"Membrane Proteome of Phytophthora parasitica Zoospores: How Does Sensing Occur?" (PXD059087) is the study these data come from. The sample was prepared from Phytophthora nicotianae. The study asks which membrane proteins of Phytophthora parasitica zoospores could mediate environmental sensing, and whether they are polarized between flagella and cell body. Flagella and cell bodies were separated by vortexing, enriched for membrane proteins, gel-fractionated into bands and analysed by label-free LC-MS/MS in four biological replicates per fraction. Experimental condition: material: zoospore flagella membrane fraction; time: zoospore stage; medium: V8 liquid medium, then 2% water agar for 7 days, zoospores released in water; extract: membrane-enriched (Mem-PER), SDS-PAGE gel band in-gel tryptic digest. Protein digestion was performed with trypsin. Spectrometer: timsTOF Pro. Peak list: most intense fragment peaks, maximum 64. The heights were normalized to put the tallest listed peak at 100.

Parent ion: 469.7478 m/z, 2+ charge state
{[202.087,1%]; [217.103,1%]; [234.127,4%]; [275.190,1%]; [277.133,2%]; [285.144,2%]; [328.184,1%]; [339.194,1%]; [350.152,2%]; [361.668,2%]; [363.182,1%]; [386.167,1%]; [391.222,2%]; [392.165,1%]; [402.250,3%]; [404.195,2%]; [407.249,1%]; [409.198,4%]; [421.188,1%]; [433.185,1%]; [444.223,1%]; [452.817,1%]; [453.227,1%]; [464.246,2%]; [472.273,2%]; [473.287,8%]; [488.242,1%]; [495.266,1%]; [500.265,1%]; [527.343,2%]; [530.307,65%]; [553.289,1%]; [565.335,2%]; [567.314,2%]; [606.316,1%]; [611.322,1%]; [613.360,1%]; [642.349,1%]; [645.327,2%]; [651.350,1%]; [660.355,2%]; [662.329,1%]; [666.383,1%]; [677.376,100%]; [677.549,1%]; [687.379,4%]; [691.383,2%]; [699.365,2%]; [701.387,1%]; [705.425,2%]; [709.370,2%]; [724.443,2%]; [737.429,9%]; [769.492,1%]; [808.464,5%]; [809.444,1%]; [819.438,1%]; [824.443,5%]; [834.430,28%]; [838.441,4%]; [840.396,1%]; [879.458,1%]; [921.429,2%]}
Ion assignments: 402.250 is y3; 473.287 is y4; 530.307 is y5; 677.376 is y6; 339.194 is y6++; 824.443 is y7; 660.355 is y6-NH3; 392.165 is b3-NH3; 234.127 is a2; 404.195 is internal FGAQ
Peptide candidates:
1) NFFGAQVR 99%
Chemical formula: C43H63N13O11 | Theoretical neutral mass: 937.4770 Da | Precursor error: +4.3 ppm | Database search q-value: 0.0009 | Precursor neutral mass: 937.481 Da | Order not fixed by the main ion series: Q6-R8